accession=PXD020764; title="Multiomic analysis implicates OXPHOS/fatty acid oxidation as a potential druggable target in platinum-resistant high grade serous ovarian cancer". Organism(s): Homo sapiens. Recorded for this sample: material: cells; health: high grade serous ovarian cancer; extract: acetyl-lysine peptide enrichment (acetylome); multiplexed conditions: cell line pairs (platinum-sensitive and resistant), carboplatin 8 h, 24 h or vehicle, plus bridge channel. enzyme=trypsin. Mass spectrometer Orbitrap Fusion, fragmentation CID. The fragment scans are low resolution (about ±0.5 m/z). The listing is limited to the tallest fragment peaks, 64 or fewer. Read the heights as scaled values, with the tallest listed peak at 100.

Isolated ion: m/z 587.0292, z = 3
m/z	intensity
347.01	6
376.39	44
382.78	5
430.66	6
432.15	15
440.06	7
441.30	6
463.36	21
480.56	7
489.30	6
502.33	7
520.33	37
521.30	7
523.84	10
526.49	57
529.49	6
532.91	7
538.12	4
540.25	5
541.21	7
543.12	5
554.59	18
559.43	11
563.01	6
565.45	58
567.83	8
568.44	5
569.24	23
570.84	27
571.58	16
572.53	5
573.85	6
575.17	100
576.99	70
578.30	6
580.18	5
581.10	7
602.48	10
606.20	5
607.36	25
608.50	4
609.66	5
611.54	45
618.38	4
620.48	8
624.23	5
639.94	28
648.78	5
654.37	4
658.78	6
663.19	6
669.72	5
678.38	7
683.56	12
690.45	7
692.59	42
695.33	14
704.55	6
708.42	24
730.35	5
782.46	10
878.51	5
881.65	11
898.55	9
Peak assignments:
* 376.39 = y1
* 463.36 = y2
* 489.30 = y7++
* 502.33 = y3-H2O
* 520.33 = y3
* 521.30 = y3 iso1
* 523.84 = y8-H2O++
* 526.49 = b8++
* 532.91 = y8++
* 567.83 = b9-H2O++
* 576.99 = b9++
* 607.36 = y4
* 608.50 = y4 iso1
* 611.54 = b10-H2O++
* 620.48 = b10++
* 639.94 = b11-H2O++
* 683.56 = b12-H2O++
* 692.59 = b12++
* 695.33 = b5
* 708.42 = y5
* 782.46 = b6
* 878.51 = y6
* 881.65 = b7
Rank 1: [TMT6plex]-GVPVISVK[Acetyl]TSGSK[TMT6plex] [99%]
Modified residues: a TMT 6/10/11-plex tag on the N-terminus, acetylation on K8 and a TMT 6/10/11-plex tag on K13
Chemical formula: C73[13C]8H141N17[15N]2O23
Calculated monoisotopic mass: 1758.0657 Da
Explained intensity: 52%
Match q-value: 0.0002
Precursor neutral mass: 1758.066 Da
Order taken from the database: G1-I5